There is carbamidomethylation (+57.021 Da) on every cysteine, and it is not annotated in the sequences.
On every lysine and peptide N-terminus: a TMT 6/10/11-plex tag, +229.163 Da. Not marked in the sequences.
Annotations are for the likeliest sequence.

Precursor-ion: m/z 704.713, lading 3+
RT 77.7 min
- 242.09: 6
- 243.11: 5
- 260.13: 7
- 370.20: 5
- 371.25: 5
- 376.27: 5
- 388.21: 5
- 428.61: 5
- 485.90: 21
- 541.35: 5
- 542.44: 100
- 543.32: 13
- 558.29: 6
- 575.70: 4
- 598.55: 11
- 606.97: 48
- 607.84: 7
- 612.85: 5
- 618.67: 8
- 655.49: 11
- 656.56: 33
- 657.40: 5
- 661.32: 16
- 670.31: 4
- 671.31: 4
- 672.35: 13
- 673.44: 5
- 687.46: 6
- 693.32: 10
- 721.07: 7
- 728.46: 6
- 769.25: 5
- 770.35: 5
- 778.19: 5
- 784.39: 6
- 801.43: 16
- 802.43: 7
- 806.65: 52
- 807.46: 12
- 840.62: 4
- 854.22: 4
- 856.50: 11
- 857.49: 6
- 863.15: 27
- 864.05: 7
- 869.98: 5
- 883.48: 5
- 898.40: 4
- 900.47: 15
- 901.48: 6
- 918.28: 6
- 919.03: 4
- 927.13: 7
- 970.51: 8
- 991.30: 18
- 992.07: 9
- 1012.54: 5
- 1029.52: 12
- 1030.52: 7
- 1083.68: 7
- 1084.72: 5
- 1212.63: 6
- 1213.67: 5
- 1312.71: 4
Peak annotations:
542.44 b3
806.65 b12++
606.97 b8++
656.56 b9++
863.15 b13++
485.90 b6++
991.30 b15++
801.43 y7
900.47 y8
672.35 y6
543.32 b3 isotope
1029.52 y9
856.50 b5
970.51 b6
802.43 y7 isotope
927.13 b14++
260.13 y2
721.07 b10++
1030.52 y9 isotope
1083.68 b7
901.48 y8 isotope
728.46 b4
1212.63 b8
784.39 y7-NH3
558.29 y5
857.49 b5 isotope
388.21 y3
1213.67 b8 isotope
370.20 y3-H2O
541.35 y5-NH3
883.48 y8-NH3
673.44 y6 isotope
1084.72 b7 isotope
Sequence: IAQWQNLEVENGLQQL
Est. probability: 99%
Monoisotopic mass: 2111.1214 Da
Bonds covered: 13 of 15
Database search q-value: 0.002
Organism: Bos taurus
Observed mass: 2111.117 Da
Specificity: one end was not made by the enzyme
Order not shown by the fragments: I1-Q3

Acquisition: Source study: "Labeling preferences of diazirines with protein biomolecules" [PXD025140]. Biological source: Homo sapiens. Experimental condition: strain: SK-N-SH; material: cells; extract: streptavidin enrichment of probe-labelled proteins, tryptic peptides; fraction: fraction 3. Cleaved with trypsin. Setup: Orbitrap Fusion, CID. MS2 resolution: low (0.5 m/z tolerance).